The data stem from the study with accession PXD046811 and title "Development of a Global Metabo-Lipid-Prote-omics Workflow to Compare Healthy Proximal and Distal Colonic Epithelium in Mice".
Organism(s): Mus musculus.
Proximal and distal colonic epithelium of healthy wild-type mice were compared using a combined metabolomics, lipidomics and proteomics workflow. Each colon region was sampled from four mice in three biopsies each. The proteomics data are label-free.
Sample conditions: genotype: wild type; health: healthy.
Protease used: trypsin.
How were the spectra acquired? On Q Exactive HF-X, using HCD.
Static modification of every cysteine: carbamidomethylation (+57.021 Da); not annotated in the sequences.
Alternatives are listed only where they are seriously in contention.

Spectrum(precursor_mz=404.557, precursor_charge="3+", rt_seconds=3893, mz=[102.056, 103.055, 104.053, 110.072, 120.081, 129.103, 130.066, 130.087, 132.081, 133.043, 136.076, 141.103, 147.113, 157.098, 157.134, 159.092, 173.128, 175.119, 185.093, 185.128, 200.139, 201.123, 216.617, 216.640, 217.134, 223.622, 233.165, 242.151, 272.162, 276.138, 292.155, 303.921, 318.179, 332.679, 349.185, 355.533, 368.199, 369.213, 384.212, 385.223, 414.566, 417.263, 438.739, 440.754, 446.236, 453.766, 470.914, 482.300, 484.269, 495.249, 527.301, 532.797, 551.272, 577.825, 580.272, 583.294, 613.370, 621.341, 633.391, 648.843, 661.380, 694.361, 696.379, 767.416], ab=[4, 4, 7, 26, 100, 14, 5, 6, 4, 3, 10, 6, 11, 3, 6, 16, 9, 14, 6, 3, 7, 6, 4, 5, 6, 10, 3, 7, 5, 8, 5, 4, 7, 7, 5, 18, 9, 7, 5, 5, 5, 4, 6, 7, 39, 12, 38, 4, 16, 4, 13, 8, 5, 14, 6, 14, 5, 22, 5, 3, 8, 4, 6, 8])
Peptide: FPSLALHPSSR [99%]
Elemental formula: C55H86N16O15 | Calculated monoisotopic mass: 1210.6459 Da | Matched intensity: 52% | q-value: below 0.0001 | Stretches of unproven order: none
Explained peaks:
imm. H	110.07
imm. F	120.08
internal PS-CO	157.10
internal LA-CO	157.13
internal SL-CO	173.13
y1	175.12
internal PS	185.09
internal LA	185.13
internal SL	201.12
a2	217.13
y4^2	223.62
internal SLA	272.16
y5^2	292.16
y3	349.19
y10^3	355.53
internal PSLA	369.21
y7^2	384.21
y8^2	440.75
y4	446.24
internal PSLAL	482.30
y9^2	484.27
y10^2	532.80
y5	583.29
y6	696.38
y7	767.42